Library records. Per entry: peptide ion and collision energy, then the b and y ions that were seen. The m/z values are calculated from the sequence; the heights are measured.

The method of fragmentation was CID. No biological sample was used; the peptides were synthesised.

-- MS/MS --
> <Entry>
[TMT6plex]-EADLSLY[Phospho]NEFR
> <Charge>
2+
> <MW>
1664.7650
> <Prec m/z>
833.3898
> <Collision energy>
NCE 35
m/z       INTENSITY ion
322.187   190       y2
359.213   150       b1
430.250   100       b2
451.230   20        y3
545.277   999       b3
565.273   40        y4
658.361   230       b4
745.393   130       b5
808.303   80        y5
858.477   100       b6
921.387   70        y6
1008.419  250       y7
1101.507  70        b7
1121.503  749       y8
1215.550  50        b8
1236.530  90        y9
1307.567  120       y10
1344.592  230       b9
1491.661  90        b10

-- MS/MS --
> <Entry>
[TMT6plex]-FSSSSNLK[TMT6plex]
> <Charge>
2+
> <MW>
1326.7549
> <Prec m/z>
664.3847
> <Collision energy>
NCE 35
m/z       INTENSITY ion
376.276   579       y1
377.239   549       b1
464.271   270       b2
489.360   280       y2
551.303   230       b3
603.403   280       y3
638.335   190       b4
690.435   300       y4
725.367   110       b5
777.467   330       y5
839.410   350       b6
864.499   500       y6
951.531   999       y7
952.494   749       b7

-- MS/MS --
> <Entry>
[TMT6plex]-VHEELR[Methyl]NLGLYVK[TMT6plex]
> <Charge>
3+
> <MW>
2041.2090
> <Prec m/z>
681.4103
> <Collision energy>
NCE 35
m/z       INTENSITY ion
298.174   10        b3^2+
329.239   160       b1
362.695   80        b4^2+
376.276   250       y1
419.237   50        b5^2+
461.302   10        y6^2+
466.298   120       b2
475.344   250       y2
504.295   90        b6^2+
561.317   140       b7^2+
595.340   270       b3
617.859   90        b8^2+
638.407   400       y3
646.370   160       b9^2+
659.924   999       y9^2+
702.912   170       b10^2+
724.383   799       b4
751.492   110       y4
784.443   220       b11^2+
788.967   180       y11^2+
808.513   250       y5
833.978   170       b12^2+
837.467   70        b5
857.496   739       y12^2+
921.597   110       y6
1035.640  100       y7
1205.757  50        y8
1234.711  10        b8
1291.732  10        b9
1404.816  10        b10

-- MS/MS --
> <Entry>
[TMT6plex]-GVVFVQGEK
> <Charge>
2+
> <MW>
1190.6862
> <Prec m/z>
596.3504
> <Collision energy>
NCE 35
m/z       INTENSITY ion
231.121   21        y4^2+
276.155   74        y2
280.656   21        y5^2+
287.192   96        b1
333.177   478       y3
386.260   170       b2
461.235   159       y4
485.328   414       b3
560.304   191       y5
632.397   999       b4
707.372   159       y6
731.465   882       b5
806.441   244       y7
859.524   850       b6
905.509   42        y8
916.545   298       b7
1045.588  659       b8

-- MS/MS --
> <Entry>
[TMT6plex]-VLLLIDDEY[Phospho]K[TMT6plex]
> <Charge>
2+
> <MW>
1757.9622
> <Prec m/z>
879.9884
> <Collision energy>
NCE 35
m/z       INTENSITY ion
329.239   320       b1
376.276   380       y1
442.323   529       b2
489.705   110       y5^2+
546.247   40        y6^2+
555.407   819       b3
602.789   60        y7^2+
619.305   280       y2
659.331   40        y8^2+
668.491   869       b4
748.348   230       y3
781.575   719       b5
863.375   999       y4
896.602   739       b6
978.402   729       y5
1011.629  779       b7
1091.486  689       y6
1140.671  180       b8
1204.570  569       y7
1317.654  360       y8
1383.701  140       b9
1430.738  360       y9